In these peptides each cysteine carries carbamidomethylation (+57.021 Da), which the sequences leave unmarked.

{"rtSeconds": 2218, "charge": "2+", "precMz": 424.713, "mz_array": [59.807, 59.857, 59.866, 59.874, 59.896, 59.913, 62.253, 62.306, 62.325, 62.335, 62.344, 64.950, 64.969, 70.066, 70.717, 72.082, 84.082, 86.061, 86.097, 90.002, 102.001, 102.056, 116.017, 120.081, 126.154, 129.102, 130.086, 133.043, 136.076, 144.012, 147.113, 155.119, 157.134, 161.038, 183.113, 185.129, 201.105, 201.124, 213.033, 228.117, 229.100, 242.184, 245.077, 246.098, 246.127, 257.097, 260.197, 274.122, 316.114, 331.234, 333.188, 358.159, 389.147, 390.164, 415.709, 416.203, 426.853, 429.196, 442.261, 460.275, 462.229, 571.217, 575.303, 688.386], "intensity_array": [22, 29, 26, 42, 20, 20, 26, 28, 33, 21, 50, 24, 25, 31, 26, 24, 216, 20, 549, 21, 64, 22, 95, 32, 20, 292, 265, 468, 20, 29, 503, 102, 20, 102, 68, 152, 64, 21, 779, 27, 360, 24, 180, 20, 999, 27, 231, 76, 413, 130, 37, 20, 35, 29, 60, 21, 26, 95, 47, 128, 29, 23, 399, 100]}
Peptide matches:
- CLDEALK (99%)
Modified residues: only the fixed ones | Formula: C35H61N9O13S | Theoretical neutral mass: 847.4110 Da | Matched intensity: 69% | Cleavages seen: 6 of 6 | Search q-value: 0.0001 | Precursor neutral mass: 847.411 Da | Order not fixed by the main ion series: none
Peak labels: {"y1": 147.113, "y2": 260.197, "y3": 331.234, "y4": 460.275, "y5": 575.303, "y6": 688.386, "b2": 274.122, "b3": 389.147, "y1-H2O": 129.102, "y1-NH3": 130.086, "y4-H2O": 442.261, "b5-H2O": 571.217, "a1": 133.043, "a2": 246.127, "prec-H2O^2": 415.709, "prec-NH3^2": 416.203, "internal-AL-CO": 157.134, "internal-AL": 185.129, "internal-DE": 245.077, "internal-DEA": 316.114, "internal-LDE": 358.159, "internal-LDEA": 429.196, "Imm-K-NH3": 84.082, "Imm-L/I": 86.097, "Imm-E": 102.056}

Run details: The sample material stems from Drosophila melanogaster. The sample: material: flight muscle. Proteins were cut into peptides with trypsin. The instrument was Q Exactive HF, and the fragmentation method was HCD.